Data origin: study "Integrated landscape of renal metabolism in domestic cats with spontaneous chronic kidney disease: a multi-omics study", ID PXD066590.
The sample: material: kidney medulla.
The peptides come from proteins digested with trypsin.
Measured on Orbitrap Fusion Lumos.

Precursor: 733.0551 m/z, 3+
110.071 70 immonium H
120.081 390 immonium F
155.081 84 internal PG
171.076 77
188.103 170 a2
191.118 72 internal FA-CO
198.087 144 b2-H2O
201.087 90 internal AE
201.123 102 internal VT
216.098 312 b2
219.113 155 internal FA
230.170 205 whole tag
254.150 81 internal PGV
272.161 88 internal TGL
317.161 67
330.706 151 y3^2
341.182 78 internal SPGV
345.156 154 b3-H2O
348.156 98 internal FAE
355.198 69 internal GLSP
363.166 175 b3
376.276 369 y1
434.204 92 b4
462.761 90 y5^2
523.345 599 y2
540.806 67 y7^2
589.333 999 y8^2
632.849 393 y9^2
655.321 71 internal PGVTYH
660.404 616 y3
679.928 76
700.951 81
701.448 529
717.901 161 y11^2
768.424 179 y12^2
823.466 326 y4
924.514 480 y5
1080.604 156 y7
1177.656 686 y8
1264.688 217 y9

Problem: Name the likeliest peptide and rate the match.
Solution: NTFAEVTGLSPGVTYHFK(+229.16)
Conf.: 0.99